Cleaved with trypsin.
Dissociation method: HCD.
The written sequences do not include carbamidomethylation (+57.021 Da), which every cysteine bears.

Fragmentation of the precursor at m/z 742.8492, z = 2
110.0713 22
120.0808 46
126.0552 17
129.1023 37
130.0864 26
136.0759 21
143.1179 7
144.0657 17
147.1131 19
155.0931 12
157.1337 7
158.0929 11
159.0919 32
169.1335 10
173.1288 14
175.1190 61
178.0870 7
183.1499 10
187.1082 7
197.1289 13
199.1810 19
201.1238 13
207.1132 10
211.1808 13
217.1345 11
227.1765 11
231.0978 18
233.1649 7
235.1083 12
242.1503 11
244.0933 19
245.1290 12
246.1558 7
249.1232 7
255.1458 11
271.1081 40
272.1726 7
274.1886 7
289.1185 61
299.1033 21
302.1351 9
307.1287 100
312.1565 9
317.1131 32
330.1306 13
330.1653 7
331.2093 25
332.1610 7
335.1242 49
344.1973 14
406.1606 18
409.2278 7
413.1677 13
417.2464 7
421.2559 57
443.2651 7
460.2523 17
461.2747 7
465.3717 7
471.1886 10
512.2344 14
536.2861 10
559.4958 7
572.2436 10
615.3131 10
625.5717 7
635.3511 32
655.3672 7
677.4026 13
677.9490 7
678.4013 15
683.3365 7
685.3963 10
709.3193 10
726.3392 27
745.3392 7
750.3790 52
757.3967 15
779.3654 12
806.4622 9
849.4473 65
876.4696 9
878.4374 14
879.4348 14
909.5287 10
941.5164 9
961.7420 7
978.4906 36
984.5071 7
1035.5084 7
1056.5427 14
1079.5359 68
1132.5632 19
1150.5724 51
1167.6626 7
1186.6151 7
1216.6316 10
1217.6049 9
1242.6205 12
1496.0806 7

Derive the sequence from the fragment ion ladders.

The precursor's neutral mass is 1483.684 Da, given m/z 742.8492 and charge 2+.

Stepping through the y ions from the C-terminus, beginning from water plus a proton (19.018):
y1 175.1190: +156.1012 = R
y2 274.1886: +99.0696 = V
y3 421.2559: +147.0673 = F
y4 536.2861: +115.0302 = D
y5 635.3511: +99.0650 = V
y6 750.3790: +115.0279 = D
y7 849.4473: +99.0683 = V
y8 978.4906: +129.0433 = E
y9 1079.5359: +101.0453 = T
y10 1150.5724: +71.0365 = A
What remains between the final y ion and the whole peptide (MH+)? 334.12 = a gap of unknown composition

b-ion series, N-terminus onward, starting at 1.007 (a proton):
b? 335.1242: +334.1169 = a gap of unknown composition
b? 406.1606: +71.0364 = A

Sequence with mass gaps: [334.1169]ATEVDVDFVR.

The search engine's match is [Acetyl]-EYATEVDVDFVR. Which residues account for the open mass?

[Acetyl]-EY weighs 334.116, for the gap of 334.1169.
Its calculated mass is 1483.683 Da, and the precursor gives 1483.684.

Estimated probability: 0.99
Peak identities: 120.0808: Imm-F | 136.0759: Imm-Y | 144.0657: a1 | 158.0929: y1-NH3 | 175.1190: y1 | 207.1132: internal-YA-CO | 231.0978: internal-TE | 235.1083: internal-YA | 274.1886: y2 | 302.1351: internal-ATE | 307.1287: a2 | 312.1565: internal-TEV-H2O | 317.1131: b2-H2O | 330.1306: internal-DVD | 330.1653: internal-TEV | 335.1242: b2 | 406.1606: b3 | 421.2559: y3 | 536.2861: y4 | 635.3511: y5 | 750.3790: y6 | 849.4473: y7 | 978.4906: y8 | 1079.5359: y9 | 1132.5632: y10-H2O | 1150.5724: y10